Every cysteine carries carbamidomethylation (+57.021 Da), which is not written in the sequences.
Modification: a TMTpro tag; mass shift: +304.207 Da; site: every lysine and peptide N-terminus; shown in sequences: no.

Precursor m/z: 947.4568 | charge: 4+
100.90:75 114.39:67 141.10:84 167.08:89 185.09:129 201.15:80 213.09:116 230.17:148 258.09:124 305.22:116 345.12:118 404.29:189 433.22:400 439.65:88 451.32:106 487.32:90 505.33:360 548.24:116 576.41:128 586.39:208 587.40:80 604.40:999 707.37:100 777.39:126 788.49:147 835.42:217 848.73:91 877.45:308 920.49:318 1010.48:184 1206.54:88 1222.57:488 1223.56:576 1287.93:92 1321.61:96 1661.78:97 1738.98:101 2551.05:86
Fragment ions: internal PS-H2O 167.08; internal PS 185.09; internal PD 213.09; internal CP 258.09; intact tag 305.22; internal PSC 345.12; b1 404.29; y4 433.22; b2-H2O 487.32; b2 505.33; y5 548.24; a3 576.41; b3-H2O 586.39; b3 604.40; b5 788.49; y8 1010.48; y10 1222.57; y10 isotope 1223.56; y11 1321.61
Candidates, best first: {"VTVPSCPSSPCSSVTASTENLVPDYWIDGSNR": "90%"}
PTMs: only the fixed ones | Monoisotopic mass: 3785.7837 Da | Precursor error: +3.8 ppm | Matched intensity: 67% | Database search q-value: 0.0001 | Source protein: Calcium/calmodulin-dependent protein kinase type IV (Camk4, P08414) | Location: 4-35 | Species: Mus musculus | Neutral mass: 3785.798 Da | Order not shown by the fragments: P4-S5, C6-L21, P23-D24, Y25-I27, G29-R32

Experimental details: The sample was sourced from Mus musculus. The sample: material: medial prefrontal cortex. Cleaved with trypsin. Acquisition was done on Orbitrap Fusion Lumos.